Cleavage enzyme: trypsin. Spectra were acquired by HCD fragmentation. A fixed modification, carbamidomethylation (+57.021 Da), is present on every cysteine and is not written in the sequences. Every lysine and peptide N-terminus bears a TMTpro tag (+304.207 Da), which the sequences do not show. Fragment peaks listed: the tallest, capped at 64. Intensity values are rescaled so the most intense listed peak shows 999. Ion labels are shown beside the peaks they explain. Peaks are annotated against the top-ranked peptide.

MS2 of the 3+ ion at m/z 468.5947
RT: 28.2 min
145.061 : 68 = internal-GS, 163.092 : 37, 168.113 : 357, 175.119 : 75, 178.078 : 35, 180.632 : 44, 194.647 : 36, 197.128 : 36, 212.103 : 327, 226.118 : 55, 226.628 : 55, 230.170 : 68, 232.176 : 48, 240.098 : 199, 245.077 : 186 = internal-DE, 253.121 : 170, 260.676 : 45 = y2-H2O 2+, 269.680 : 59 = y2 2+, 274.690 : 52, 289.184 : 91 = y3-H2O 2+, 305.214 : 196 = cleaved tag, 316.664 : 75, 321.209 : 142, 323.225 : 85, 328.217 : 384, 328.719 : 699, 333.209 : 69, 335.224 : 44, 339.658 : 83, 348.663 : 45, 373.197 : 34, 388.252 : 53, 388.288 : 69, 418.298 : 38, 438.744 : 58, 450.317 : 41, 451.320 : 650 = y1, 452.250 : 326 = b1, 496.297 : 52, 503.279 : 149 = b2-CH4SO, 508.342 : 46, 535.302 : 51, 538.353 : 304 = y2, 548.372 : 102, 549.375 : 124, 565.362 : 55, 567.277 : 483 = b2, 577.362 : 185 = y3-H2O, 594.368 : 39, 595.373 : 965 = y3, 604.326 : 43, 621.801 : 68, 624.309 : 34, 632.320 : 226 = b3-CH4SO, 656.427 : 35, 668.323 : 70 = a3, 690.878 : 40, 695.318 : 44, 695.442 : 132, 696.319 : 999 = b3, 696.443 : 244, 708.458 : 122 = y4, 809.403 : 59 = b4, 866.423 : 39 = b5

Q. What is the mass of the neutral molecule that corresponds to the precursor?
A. 1402.762 Da, calculated as (m/z − 1.00728) × 3.

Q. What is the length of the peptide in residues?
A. Number of residues: 7.

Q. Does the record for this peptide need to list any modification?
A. Yes. Modification(s): oxidation on M1.

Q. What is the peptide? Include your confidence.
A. M(+15.99)DELGSK (near certain)

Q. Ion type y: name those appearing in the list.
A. y1, y2, y3 and y4.

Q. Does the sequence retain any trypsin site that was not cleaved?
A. No missed sites.

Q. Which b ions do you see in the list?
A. b1, b2, b3, b4 and b5.

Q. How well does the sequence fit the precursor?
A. Theoretical m/z 468.5947; mass error 0.0 ppm.